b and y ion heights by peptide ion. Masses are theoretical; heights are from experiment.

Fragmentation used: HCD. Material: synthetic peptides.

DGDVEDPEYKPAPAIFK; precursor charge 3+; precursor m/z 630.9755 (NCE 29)
147.113 <0.07> <y1>
173.056 <0.23> <b2>
288.083 <0.64> <b3>
294.181 <0.16> <y2>
372.226 <0.02> <y7++>
387.151 <0.06> <b4>
407.265 <0.03> <y3>
436.274 <0.01> <y8++>
516.194 <0.02> <b5>
517.805 <0.04> <y9++>
575.355 <0.10> <y5>
582.327 <0.01> <y10++>
630.853 <1.00> <y11++>
646.392 <0.01> <y6>
688.366 <0.25> <y12++>
743.445 <0.40> <y7>
752.888 <0.59> <y13++>
802.422 <0.30> <y14++>
859.935 <0.12> <y15++>
871.540 <0.08> <y8>
888.446 <0.02> <y16++>
1034.603 <0.07> <y9>
1163.646 <0.01> <y10>
1260.699 <0.02> <y11>

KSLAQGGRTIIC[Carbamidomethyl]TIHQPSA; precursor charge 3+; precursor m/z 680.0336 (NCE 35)
177.087 <0.31> <y2>
216.134 <0.07> <b2>
274.140 <1.00> <y3>
329.218 <0.04> <b3>
399.733 <0.02> <b8++>
400.255 <0.03> <b4>
402.198 <0.06> <y4>
450.257 <0.02> <b9++>
506.799 <0.06> <b10++>
528.314 <0.02> <b5>
539.257 <0.07> <y5>
563.341 <0.06> <b11++>
620.821 <0.02> <y11++>
642.357 <0.01> <b7>
643.356 <0.07> <b12++>
652.341 <0.02> <y6>
693.880 <0.22> <b13++>
750.422 <0.17> <b14++>
753.389 <0.04> <y7>
755.893 <0.04> <y14++>
818.951 <0.32> <b15++>
855.441 <0.04> <y16++>
882.981 <0.14> <b16++>
899.506 <0.01> <b9>
911.983 <0.03> <y17++>
955.499 <0.05> <y18++>
1012.590 <0.01> <b10>
1125.674 <0.02> <b11>
1285.704 <0.01> <b12>
1499.836 <0.02> <b14>

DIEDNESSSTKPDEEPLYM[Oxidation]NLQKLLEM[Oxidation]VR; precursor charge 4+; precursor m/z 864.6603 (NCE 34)
175.119 <0.39> <y1>
229.118 <1.00> <b2>
274.187 <0.11> <y2>
358.161 <0.18> <b3>
421.223 <0.12> <y3>
473.188 <0.13> <b4>
550.265 <0.22> <y4>
573.339 <0.11> <y9++>
593.988 <0.10> <y14+++>
663.349 <0.30> <y5>
703.878 <0.12> <y11++>
776.433 <0.36> <y6>
785.410 <0.20> <y12++>
793.408 <0.09> <y19+++>
885.112 <0.12> <y22+++>
890.478 <0.50> <y14++>
904.528 <0.27> <y7>
914.123 <0.13> <y23+++>
1032.587 <0.27> <y8>
1125.561 <0.51> <y18++>
1259.714 <0.12> <y10>

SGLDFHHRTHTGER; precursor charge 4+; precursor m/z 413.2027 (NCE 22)
145.061 <0.10> <b2>
175.119 <0.01> <y1>
231.619 <0.01> <y4++>
258.145 <0.02> <b3>
329.153 <0.01> <b6++>
331.837 <0.02> <y8+++>
361.183 <0.01> <y3>
373.172 <0.02> <b4>
377.524 <0.04> <y9+++>
396.860 <0.01> <b10+++>
426.546 <0.22> <y10+++>
428.723 <0.02> <y7++>
462.231 <0.02> <y4>
464.889 <0.44> <y11+++>
497.252 <0.17> <y8++>
502.583 <0.77> <y12+++>
521.591 <1.00> <y13+++>
565.782 <0.04> <y9++>
594.786 <0.01> <b10++>
599.290 <0.01> <y5>
639.316 <0.02> <y10++>
696.829 <0.04> <y11++>

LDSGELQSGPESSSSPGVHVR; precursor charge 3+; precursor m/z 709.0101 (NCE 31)
175.119 <0.20> <y1>
229.118 <0.43> <b2>
274.187 <0.10> <y2>
316.150 <0.05> <b3>
332.698 <0.42> <y6++>
373.172 <0.04> <b4>
376.214 <0.06> <y7++>
411.246 <0.28> <y3>
502.214 <0.26> <b5>
567.336 <0.14> <y5>
615.298 <0.15> <b6>
619.810 <0.19> <y12++>
648.321 <0.23> <y13++>
664.389 <1.00> <y6>
691.837 <0.33> <y14++>
743.357 <0.07> <b7>
751.421 <0.29> <y7>
755.866 <0.14> <y15++>
812.408 <0.19> <y16++>
830.389 <0.14> <b8>
838.453 <0.31> <y8>
876.929 <0.07> <y17++>
887.411 <0.07> <b9>
925.485 <0.27> <y9>
948.956 <0.20> <y19++>
1006.469 <0.09> <y20++>
1012.517 <0.35> <y10>
1141.560 <0.06> <y11>
1238.612 <0.15> <y12>
1295.634 <0.11> <y13>
1382.666 <0.14> <y14>

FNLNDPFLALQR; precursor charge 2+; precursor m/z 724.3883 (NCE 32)
175.119 <0.06> <y1>
262.119 <0.54> <b2>
303.178 <0.07> <y2>
375.203 <0.07> <b3>
416.262 <0.11> <y3>
422.756 <0.05> <y7++>
480.269 <0.01> <y8++>
487.299 <0.19> <y4>
489.246 <0.02> <b4>
593.833 <0.01> <y10++>
600.383 <0.11> <y5>
604.273 <0.03> <b5>
747.451 <0.07> <y6>
844.504 <1.00> <y7>
848.394 <0.01> <b7>
959.531 <0.16> <y8>
961.478 <0.01> <b8>
1032.515 <0.01> <b9>
1073.574 <0.24> <y9>
1186.658 <0.12> <y10>
1300.701 <0.01> <y11>